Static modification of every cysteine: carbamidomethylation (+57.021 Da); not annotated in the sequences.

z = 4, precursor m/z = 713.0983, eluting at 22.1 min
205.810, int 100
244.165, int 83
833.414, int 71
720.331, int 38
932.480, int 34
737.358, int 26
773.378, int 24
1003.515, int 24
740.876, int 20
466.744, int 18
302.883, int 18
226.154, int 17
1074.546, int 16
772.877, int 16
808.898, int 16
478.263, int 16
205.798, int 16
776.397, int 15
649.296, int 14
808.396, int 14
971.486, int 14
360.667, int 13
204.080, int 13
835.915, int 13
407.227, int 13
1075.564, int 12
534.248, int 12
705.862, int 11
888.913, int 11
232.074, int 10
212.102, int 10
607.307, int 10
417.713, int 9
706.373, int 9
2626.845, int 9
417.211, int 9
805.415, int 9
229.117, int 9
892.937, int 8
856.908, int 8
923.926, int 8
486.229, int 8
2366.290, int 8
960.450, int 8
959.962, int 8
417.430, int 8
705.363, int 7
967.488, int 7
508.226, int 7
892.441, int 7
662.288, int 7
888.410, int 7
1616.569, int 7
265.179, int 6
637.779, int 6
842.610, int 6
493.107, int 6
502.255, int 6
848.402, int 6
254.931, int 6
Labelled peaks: 244.165 (y(2) +PK) | 407.227 (y(3) +Y) | 478.263 (y(4) +A) | 607.307 (y(5) +E) | 706.373 (y(6) +V) | 737.358 (y(14)++) | 772.877 (y(15)++ +A) | 808.396 (y(16)++ +A) | 888.410 (y(17)++ +C) | 923.926 (y(18)++ +A) | 486.229 (b(5)) | 649.296 (b(6) +Y) | 720.331 (b(7) +A) | 360.667 (b(7)++) | 833.414 (b(8) +L) | 417.211 (b(8)++) | 932.480 (b(9) +V) | 466.744 (b(9)++) | 1003.515 (b(10) +A) | 1074.546 (b(11) +A) | 226.154 (y(2)-H2O) | 705.363 (y(14)-CH4SO++) | 740.876 (y(15)-CH4SO++) | 776.397 (y(16)-CH4SO++) | 805.415 (a(8)) | 204.080 (internal AC-CO) | 229.117 (internal VE) | 232.074 (internal AC) | 417.713 (b(8)++ isotope) | 705.862 (y(14)-CH4SO++ isotope) | 773.378 (y(15)++ isotope) | 808.898 (y(16)++ isotope) | 888.913 (y(17)++ isotope)
Peptide: KDGGQYALVAACAAGGQGHAM(+15.99)IVEAYPK
Posterior probability: 99%
Modifications: oxidation on M21
Chemical formula: C123H193N35O39S2
Calculated monoisotopic mass: 2848.3636 Da
Mass error: +0.2 ppm

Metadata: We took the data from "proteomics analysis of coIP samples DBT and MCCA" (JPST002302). Source species: Mus musculus. Conditions of this sample: genotype: wild type; treatment: anti-MCCA antibody pull-down. Proteolysis was carried out with trypsin. The fragmentation method was HCD, and the measurements were made on Q Exactive.